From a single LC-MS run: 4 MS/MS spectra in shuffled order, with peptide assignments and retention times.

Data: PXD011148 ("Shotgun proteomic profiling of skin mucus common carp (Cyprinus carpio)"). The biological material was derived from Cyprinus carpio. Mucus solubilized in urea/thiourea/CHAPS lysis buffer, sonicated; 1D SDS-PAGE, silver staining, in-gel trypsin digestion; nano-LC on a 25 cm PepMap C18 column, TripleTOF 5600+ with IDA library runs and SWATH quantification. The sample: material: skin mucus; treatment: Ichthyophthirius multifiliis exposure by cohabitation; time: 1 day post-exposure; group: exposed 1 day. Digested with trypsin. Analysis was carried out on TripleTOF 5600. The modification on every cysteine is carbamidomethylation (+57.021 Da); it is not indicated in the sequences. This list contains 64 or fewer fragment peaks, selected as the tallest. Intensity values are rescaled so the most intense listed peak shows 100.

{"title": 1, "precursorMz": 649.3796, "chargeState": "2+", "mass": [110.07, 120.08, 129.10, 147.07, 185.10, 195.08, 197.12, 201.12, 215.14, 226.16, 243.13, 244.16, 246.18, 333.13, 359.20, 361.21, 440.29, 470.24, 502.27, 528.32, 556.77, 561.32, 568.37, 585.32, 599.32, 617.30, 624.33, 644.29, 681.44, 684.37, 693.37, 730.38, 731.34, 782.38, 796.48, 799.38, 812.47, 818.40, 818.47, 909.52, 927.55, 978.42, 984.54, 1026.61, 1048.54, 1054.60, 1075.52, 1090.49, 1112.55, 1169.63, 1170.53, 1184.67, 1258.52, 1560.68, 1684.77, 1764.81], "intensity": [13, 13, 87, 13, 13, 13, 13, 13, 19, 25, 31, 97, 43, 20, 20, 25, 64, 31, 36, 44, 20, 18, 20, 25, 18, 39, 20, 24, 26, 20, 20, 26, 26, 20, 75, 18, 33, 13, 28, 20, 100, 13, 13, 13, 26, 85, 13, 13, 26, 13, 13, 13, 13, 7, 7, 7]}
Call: IEKMDLKPVPK - 99%
Matched peaks: y1-H2O 129.10, y2-H2O 226.16, b2 243.13, y2 244.16, y4 440.29, b4 502.27, y9^2 528.32, y5 568.37, b5 617.30, b6 730.38, y7 796.48, y8-H2O 909.52, b9 1054.60, y10 1184.67
Retention time: 18.2 min

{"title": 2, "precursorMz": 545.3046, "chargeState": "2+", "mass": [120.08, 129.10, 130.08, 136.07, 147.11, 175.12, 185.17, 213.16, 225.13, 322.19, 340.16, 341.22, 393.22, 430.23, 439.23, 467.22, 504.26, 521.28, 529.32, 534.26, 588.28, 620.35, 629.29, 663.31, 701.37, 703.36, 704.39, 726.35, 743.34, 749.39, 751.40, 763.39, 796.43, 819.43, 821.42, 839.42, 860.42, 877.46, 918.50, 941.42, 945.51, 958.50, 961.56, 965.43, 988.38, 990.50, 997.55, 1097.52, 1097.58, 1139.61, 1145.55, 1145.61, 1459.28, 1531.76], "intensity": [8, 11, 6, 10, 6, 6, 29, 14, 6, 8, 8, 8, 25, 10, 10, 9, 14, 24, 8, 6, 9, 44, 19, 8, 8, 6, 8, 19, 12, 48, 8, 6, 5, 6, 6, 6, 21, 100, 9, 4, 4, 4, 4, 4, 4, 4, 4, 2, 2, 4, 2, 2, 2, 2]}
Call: VIQEVQAFR - 99%
Matched peaks: F immonium 120.08, a2 185.17, b2 213.16, y2 322.19, b3 341.22, y3 393.22, y7-H2O^2 430.23, y7^2 439.23, y4-NH3 504.26, y4 521.28, y5 620.35, y6 749.39, b7-NH3 751.40, y7-NH3 860.42, y7 877.46
Retention time: 30.1 min

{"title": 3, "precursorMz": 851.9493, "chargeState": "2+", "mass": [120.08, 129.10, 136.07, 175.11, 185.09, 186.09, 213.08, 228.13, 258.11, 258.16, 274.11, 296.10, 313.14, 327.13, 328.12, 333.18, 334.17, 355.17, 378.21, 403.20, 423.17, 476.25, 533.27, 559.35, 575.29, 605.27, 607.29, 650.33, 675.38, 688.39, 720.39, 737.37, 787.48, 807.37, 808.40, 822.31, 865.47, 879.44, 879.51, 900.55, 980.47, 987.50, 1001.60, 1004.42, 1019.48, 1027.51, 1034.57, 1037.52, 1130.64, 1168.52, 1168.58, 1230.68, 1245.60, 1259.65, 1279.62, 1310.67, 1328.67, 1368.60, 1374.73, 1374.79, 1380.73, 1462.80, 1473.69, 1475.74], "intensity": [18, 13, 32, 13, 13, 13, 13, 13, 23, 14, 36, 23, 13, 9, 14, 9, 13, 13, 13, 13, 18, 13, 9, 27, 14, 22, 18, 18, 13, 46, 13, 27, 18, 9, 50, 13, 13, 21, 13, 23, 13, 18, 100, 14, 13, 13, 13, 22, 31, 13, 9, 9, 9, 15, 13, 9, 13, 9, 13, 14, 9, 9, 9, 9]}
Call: GLGTDEETLVEILASR - 99%
Matched peaks: b3 228.13, y3 333.18, y5 559.35, y6 688.39, y7 787.48, y8 900.55, y9 1001.60, y10 1130.64, y12 1374.73, y13 1475.74
Retention time: 91.0 min

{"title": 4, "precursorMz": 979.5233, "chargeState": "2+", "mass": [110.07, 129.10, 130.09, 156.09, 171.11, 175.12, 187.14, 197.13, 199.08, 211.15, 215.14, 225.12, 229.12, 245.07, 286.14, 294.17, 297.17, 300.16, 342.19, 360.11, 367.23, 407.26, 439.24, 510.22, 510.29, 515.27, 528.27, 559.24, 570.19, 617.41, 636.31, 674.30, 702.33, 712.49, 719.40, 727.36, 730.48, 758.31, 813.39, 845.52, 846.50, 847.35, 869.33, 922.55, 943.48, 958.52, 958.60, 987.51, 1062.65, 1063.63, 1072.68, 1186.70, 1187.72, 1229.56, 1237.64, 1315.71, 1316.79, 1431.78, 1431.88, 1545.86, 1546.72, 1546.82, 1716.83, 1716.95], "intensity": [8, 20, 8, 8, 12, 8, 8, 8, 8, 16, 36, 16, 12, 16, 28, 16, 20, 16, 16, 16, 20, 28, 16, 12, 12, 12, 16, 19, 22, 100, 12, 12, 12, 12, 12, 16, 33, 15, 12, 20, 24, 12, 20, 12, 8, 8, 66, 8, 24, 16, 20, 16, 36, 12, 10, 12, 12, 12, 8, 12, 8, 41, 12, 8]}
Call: ELGLDDEDIIDLPILFK - 99%
Matched peaks: y1-H2O 129.10, y1-NH3 130.09, a2 215.14, b2-H2O 225.12, b3 300.16, int DDE 360.11, y3 407.26, b5 528.27, y5 617.41, y6 730.48, y7 845.52, y8 958.60, y10 1186.70
Retention time: 119.0 min